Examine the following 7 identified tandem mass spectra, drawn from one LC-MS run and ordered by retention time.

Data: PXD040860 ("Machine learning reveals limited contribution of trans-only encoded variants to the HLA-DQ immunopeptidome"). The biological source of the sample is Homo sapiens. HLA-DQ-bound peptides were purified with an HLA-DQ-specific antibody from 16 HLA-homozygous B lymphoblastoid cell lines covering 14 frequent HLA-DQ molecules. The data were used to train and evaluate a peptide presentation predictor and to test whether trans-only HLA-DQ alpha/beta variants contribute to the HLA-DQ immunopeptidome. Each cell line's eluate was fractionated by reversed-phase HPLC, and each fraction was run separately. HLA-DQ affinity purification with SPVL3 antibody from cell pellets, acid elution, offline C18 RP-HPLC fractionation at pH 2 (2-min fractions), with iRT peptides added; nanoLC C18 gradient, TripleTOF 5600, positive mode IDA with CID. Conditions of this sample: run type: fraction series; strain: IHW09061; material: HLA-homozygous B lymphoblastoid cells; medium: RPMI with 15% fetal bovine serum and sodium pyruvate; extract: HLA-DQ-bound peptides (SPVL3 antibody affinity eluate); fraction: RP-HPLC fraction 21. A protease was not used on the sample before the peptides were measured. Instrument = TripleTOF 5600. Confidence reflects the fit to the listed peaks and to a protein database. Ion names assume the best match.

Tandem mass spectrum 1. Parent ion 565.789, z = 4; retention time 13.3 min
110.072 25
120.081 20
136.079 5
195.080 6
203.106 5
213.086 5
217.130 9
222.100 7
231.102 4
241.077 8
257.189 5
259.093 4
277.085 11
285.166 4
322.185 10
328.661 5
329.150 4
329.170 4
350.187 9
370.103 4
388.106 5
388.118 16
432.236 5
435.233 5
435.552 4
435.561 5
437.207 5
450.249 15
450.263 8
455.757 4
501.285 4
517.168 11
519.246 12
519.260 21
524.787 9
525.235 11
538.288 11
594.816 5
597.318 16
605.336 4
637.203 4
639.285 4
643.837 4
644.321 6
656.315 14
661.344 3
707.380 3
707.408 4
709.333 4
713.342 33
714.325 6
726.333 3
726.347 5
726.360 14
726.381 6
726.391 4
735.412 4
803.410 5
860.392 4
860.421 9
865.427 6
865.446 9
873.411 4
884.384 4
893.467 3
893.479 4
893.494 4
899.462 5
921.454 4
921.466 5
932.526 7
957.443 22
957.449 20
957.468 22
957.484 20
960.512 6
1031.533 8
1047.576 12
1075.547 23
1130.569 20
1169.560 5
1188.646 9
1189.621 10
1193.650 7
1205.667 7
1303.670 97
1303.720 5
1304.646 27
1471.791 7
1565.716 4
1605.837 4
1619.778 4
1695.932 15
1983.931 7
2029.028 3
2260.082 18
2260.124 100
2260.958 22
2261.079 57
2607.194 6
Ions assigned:
| m/z | ion |
|---|---|
| 432.236 | y3 +REQ |
| 519.246 | y4 +S |
| 656.315 | y5 +H |
| 328.661 | y5²⁺ |
| 713.342 | y6 +G |
| 860.392 | y7 +F |
| 957.449 | y8 +P |
| 329.150 | b3 +DGR |
| 1075.547 | b9 |
| 538.288 | b9²⁺ |
| 1188.646 | b10 +I |
| 594.816 | b10²⁺ |
| 1303.670 | b11 +D |
| 435.233 | b11³⁺ |
| 259.093 | y2-NH3 |
| 639.285 | y5-NH3 |
| 1304.646 | y11-H2O |
| 957.484 | y16-H2O²⁺ |
| 735.412 | b7-NH3 |
| 921.466 | b8-NH3 |
| 643.837 | b11-NH3²⁺ |
| 1047.576 | a9 |
| 1130.569 | p²⁺ |
| 2260.124 | p |
| 110.072 | H immonium |
| 120.081 | F immonium |
| 435.561 | b11³⁺ 13C |
Best hit: DGRPRVAWHIDPFGHSREQ
Probability: 0.99
Molecular formula: C99H146N34O28; Calculated mass: 2259.1046 Da; Intensity explained: 45%

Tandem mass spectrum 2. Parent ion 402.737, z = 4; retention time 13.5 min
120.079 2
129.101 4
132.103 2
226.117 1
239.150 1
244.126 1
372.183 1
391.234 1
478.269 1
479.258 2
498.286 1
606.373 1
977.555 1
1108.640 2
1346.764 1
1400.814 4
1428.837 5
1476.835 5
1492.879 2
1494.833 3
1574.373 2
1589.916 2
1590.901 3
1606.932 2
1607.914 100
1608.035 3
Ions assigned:
| m/z | ion |
|---|---|
| 132.103 | y1 +L |
| 478.269 | y4 +KSM |
| 606.373 | y5 +K |
| 498.286 | y8²⁺ +EFL |
| 1108.640 | y9 +L |
| 1492.879 | y12 +KQK |
| 244.126 | b2 +DK |
| 372.183 | b3 +Q |
| 1476.835 | b12 |
| 977.555 | y8-H2O |
| 1346.764 | y11-H2O |
| 226.117 | b2-H2O |
| 1607.914 | p |
| 120.079 | F immonium |
Best hit: DKQKLEFLKKSML
Probability: 0.90
Molecular formula: C73H126N18O20S; Calculated mass: 1606.9116 Da; Intensity explained: 79%

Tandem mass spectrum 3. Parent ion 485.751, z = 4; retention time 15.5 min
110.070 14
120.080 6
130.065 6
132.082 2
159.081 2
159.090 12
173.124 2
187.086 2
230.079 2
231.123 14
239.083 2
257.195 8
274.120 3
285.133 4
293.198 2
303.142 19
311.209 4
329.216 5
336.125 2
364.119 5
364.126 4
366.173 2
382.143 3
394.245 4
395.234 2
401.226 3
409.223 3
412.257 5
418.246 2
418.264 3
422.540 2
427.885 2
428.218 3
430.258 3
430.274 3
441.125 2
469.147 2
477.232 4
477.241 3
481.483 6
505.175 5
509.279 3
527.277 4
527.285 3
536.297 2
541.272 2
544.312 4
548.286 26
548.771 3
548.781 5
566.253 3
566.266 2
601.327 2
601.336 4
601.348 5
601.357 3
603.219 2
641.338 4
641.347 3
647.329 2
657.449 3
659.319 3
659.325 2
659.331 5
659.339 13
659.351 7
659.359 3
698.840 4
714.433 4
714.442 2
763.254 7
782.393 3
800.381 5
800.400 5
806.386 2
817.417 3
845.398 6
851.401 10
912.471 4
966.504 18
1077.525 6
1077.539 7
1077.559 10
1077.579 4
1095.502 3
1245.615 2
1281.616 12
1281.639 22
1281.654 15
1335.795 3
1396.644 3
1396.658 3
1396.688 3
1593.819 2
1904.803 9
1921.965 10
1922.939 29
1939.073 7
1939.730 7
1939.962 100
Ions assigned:
| m/z | ion |
|---|---|
| 303.142 | y2 +HF |
| 601.348 | y5 +AVK |
| 714.433 | y6 +L |
| 966.504 | y8 +DH |
| 548.286 | y9²⁺ +E |
| 1281.639 | y10 +W |
| 427.885 | y10³⁺ |
| 1396.658 | y11 +D |
| 698.840 | y11²⁺ |
| 806.386 | y13²⁺ +TN |
| 329.216 | b3 +KSL |
| 430.274 | b4 +T |
| 544.312 | b5 +N |
| 659.339 | b6 +D |
| 285.133 | y2-H2O |
| 1077.539 | y9-H2O |
| 311.209 | b3-H2O |
| 412.257 | b4-H2O |
| 527.285 | b5-NH3 |
| 647.329 | p³⁺ |
| 1939.962 | p |
| 364.126 | internal EDH-H2O |
| 366.173 | internal DHL |
| 382.143 | internal EDH |
| 110.070 | H immonium |
| 120.080 | F immonium |
| 159.090 | W immonium |
| 428.218 | y10³⁺ 13C |
| 548.781 | y9²⁺ 13C |
Best hit: KSLTNDWEDHLAVKHF
Probability: 0.99
Molecular formula: C88H130N24O26; Calculated mass: 1938.9588 Da; Intensity explained: 49%

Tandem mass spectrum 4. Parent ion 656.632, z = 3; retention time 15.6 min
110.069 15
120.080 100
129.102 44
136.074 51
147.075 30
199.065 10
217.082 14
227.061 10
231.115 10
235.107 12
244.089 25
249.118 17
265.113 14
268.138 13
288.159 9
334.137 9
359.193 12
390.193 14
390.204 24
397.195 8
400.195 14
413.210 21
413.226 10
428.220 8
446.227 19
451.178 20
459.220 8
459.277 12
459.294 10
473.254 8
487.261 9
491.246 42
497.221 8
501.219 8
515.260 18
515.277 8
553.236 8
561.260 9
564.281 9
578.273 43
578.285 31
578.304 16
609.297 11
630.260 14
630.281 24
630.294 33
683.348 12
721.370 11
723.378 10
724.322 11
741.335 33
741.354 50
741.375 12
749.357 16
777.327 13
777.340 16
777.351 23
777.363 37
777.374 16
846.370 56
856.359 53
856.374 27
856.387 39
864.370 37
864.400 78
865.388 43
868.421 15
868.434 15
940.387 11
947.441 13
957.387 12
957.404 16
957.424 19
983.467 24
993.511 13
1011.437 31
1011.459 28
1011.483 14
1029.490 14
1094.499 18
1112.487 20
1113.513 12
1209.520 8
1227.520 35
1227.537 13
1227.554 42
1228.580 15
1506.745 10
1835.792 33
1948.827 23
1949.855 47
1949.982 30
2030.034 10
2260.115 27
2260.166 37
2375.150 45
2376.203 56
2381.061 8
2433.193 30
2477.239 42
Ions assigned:
| m/z | ion |
|---|---|
| 390.193 | y3 +KEN |
| 491.246 | y4 +T |
| 578.273 | y5 +S |
| 741.335 | y6 +Y |
| 856.374 | y7 +D |
| 957.424 | y8 +T |
| 244.089 | b2 +DQ |
| 400.195 | b3 +R |
| 501.219 | b4 +T |
| 630.281 | b5 +E |
| 777.351 | b6 +F |
| 864.370 | b7 +S |
| 1011.459 | b8 +F |
| 1112.487 | b9 +T |
| 1227.520 | b10 +D |
| 1835.792 | b15 |
| 561.260 | y5-NH3 |
| 724.322 | y6-NH3 |
| 940.387 | y8-NH3 |
| 227.061 | b2-NH3 |
| 846.370 | b7-H2O |
| 497.221 | b8-H2O²⁺ |
| 1094.499 | b9-H2O |
| 1209.520 | b10-H2O |
| 749.357 | a6 |
| 359.193 | internal TKE |
| 446.227 | internal STKE |
| 451.178 | internal SFTD |
| 515.260 | internal QRTE |
| 120.080 | F immonium |
| 136.074 | Y immonium |
Best hit: DQRTEFSFTDYSTKEN
Probability: 0.99
Molecular formula: C84H122N22O33; Calculated mass: 1966.8545 Da; Intensity explained: 35%

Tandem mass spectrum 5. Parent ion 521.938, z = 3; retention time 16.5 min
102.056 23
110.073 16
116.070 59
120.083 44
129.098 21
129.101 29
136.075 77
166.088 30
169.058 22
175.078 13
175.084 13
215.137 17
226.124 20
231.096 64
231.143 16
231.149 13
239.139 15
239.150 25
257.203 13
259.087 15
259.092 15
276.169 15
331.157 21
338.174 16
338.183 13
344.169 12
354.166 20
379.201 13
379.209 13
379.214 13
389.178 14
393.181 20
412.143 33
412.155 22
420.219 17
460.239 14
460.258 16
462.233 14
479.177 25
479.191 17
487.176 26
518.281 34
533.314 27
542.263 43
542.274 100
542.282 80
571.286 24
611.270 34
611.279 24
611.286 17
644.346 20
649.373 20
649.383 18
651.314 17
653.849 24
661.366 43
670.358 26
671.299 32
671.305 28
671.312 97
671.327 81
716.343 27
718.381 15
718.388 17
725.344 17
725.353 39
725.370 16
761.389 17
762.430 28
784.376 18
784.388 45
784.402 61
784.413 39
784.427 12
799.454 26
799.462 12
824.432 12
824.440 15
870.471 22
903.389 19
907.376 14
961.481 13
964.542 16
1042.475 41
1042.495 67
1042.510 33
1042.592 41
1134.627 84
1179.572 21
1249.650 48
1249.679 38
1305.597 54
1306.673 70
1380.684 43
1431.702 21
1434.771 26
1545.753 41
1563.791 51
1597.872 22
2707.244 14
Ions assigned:
| m/z | ion |
|---|---|
| 166.088 | y1 +F |
| 718.388 | y6 |
| 964.542 | y8 +FV |
| 518.281 | y9²⁺ +A |
| 1134.627 | y10 +V |
| 1249.650 | y11 +D |
| 1306.673 | y12 +G |
| 653.849 | y12²⁺ |
| 1434.771 | y14 +GA |
| 799.454 | y7-H2O |
| 169.058 | b2-H2O |
| 412.143 | b5-H2O |
| 1380.684 | b14-H2O |
| 102.056 | a1 |
| 1563.791 | p |
| 110.073 | H immonium |
| 120.083 | F immonium |
Best hit: EGAGDVAFVKHSTVF
Probability: 0.99
Molecular formula: C71H106N18O22; Calculated mass: 1562.7729 Da; Intensity explained: 21%

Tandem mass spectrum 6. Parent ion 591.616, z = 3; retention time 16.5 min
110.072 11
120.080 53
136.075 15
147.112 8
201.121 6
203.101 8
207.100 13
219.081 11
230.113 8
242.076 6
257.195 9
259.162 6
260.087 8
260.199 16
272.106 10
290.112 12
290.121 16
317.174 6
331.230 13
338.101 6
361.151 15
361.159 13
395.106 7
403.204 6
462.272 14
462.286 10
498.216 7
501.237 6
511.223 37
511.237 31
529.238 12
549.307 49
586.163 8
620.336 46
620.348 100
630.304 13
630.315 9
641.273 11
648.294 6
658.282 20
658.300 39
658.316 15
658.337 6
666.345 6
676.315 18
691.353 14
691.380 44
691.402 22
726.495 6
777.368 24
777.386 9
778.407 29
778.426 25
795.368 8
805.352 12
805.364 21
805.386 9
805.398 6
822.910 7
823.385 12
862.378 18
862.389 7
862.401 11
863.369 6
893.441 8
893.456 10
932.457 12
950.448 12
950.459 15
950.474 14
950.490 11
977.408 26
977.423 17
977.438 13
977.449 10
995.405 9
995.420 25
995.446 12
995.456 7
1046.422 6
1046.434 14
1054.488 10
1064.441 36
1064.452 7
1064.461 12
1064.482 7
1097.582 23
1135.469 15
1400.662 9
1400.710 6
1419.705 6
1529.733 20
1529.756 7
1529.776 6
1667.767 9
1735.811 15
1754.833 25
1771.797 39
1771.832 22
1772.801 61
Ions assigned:
| m/z | ion |
|---|---|
| 147.112 | y1 +K |
| 260.199 | y2 +I |
| 331.230 | y3 +A |
| 462.272 | y4 +M |
| 549.307 | y5 +S |
| 620.348 | y6 +A |
| 691.380 | y7 +A |
| 778.407 | y8 +S |
| 893.441 | y9 +D |
| 950.459 | y10 +G |
| 1400.710 | y13 +RFF |
| 1529.733 | y14 +E |
| 529.238 | b4 |
| 676.315 | b5 +F |
| 823.385 | b6 +F |
| 995.420 | b8 +GD |
| 498.216 | b8²⁺ |
| 932.457 | y10-H2O |
| 511.223 | b4-H2O |
| 658.300 | b5-H2O |
| 805.364 | b6-H2O |
| 862.389 | b7-H2O |
| 863.369 | b7-NH3 |
| 977.408 | b8-H2O |
| 1064.441 | b9-H2O |
| 1135.469 | b10-H2O |
| 805.352 | b15-NH3²⁺ |
| 501.237 | a4 |
| 795.368 | a6 |
| 219.081 | internal SM |
| 230.113 | internal SAA |
| 242.076 | internal GDS-H2O |
| 260.087 | internal GDS |
| 272.106 | internal ASM-H2O |
| 290.121 | internal ASM |
| 361.151 | internal AASM |
| 403.204 | internal SMAI |
| 120.080 | F immonium |
Best hit: ENERFFGDSAASMAIK
Probability: 0.99
Molecular formula: C76H117N21O26S; Calculated mass: 1771.8199 Da; Intensity explained: 47%

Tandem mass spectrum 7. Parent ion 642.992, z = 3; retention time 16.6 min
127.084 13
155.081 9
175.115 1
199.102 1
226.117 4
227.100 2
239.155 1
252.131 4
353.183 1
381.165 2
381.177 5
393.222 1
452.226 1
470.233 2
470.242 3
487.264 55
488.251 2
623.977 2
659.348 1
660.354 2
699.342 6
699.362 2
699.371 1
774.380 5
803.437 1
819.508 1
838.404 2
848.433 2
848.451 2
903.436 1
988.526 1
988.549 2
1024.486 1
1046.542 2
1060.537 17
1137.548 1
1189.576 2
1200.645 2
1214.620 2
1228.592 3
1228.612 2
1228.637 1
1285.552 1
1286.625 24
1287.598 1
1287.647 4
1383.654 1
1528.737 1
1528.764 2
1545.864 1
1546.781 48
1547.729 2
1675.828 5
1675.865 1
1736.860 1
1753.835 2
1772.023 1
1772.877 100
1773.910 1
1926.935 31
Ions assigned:
| m/z | ion |
|---|---|
| 175.115 | y1 +R |
| 487.264 | y4 +PQS |
| 699.342 | y6 +PD |
| 903.436 | y8 +GF |
| 452.226 | y8²⁺ |
| 1137.548 | y10 +SF |
| 1546.781 | y14 |
| 1675.828 | y15 +E |
| 838.404 | y15²⁺ |
| 1772.877 | y16 +P |
| 623.977 | y17³⁺ +P |
| 155.081 | b2 +GP |
| 252.131 | b3 +P |
| 381.177 | b4 +E |
| 1228.612 | b12 |
| 470.233 | y4-NH3 |
| 1528.764 | y14-H2O |
| 127.084 | a2 |
| 353.183 | a4 |
| 1926.935 | p |
| 226.117 | internal PQ |
| 227.100 | internal PE |
Best hit: GPPEPGVRSFGFPDPQSR
Probability: 0.90
Molecular formula: C86H127N25O26; Calculated mass: 1925.9384 Da; Intensity explained: 75%